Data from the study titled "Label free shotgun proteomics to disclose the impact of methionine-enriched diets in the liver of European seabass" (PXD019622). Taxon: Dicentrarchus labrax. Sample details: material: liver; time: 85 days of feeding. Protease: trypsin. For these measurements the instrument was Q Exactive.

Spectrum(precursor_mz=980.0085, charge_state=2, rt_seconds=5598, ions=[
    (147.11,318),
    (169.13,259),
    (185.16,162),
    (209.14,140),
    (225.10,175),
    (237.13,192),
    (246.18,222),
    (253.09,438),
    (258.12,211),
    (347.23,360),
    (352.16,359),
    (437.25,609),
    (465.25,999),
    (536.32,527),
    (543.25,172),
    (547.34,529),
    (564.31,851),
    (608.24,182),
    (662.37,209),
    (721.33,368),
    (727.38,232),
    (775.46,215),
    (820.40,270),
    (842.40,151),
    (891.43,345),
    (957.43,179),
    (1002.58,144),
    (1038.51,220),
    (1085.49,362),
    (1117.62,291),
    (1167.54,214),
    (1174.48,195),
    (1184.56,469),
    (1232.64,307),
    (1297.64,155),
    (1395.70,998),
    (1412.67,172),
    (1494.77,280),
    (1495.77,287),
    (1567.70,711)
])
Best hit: LVDHVYDDQVIDSLTVK, almost certain
Modified residues: none
Theoretical neutral mass: 1957.9997 Da
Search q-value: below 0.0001
From protein: Dolichyl-diphosphooligosaccharide--protein glycosyltransferase subunit 1 (rpn1, A0A8C4HS16)
Protein positions: 352-368
Observed mass: 1958.002 Da
Annotated peaks:
147.11,y1
185.16,a2
209.14,internal HV-CO
225.10,internal DH-CO
237.13,internal HV
246.18,y2
253.09,internal DH
347.23,y3
352.16,internal VDH
437.25,a4
465.25,b4
536.32,a5
543.25,b9++
547.34,y5
564.31,b5
662.37,y6
727.38,b6
775.46,y7
842.40,b7
957.43,b8
1002.58,y9
1085.49,b9
1117.62,y10
1184.56,b10
1232.64,y11
1297.64,b11
1395.70,y12
1412.67,b12
1494.77,y13
1495.77,y13 13C